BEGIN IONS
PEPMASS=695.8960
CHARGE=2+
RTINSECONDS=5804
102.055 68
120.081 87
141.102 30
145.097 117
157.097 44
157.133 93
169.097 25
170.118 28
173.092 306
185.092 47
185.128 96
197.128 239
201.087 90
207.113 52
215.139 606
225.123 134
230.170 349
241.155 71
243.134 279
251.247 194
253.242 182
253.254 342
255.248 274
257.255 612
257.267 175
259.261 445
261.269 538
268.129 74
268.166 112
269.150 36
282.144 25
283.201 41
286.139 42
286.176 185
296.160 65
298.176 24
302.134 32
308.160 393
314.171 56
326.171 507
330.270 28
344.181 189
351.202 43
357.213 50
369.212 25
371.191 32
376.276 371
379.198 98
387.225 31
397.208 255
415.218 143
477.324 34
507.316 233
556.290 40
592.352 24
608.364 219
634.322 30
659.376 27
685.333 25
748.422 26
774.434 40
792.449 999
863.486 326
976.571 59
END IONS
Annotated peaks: y1 = 376.276 | y2 = 507.316 | y3 = 608.364 | y5 = 792.449 | y6 = 863.486 | y7 = 976.571 | b2 = 243.134 | b3 = 344.181 | b4 = 415.218 | y5-H2O = 774.434 | b2-H2O = 225.123 | b3-H2O = 326.171 | b4-H2O = 397.208 | a1 = 102.055 | a2 = 215.139 | a4 = 387.225 | internal-AP-CO = 141.102 | internal-TA-CO = 145.097 | internal-PS-CO = 157.097 | internal-AL-CO = 157.133 | internal-AP = 169.097 | internal-TA = 173.092 | internal-PS = 185.092 | internal-AL = 185.128 | internal-PST-H2O = 268.129 | internal-ITA-H2O = 268.166 | internal-PST = 286.139 | internal-ITA = 286.176 | internal-TALA = 357.213 | internal-LAPS = 369.212 | cleaved tag = 230.170
Interpretation: EITALAPSTMK(+229.16), probability 0.99
Modified residues: a TMT 6/10/11-plex tag on K11
Intensity explained: 58%
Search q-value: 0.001
Stretches of unproven order: E1-I2, P7-S8

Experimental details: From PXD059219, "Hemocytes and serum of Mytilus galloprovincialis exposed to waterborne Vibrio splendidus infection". The sample under study is from Mytilus galloprovincialis. Sample details: run type: fraction series; material: hemocytes; tmt mix: 5 control and 5 Vibrio splendidus infected pools; fraction: high pH fraction 3. Proteolytic enzyme: trypsin. The instrument used was LTQ Orbitrap Elite.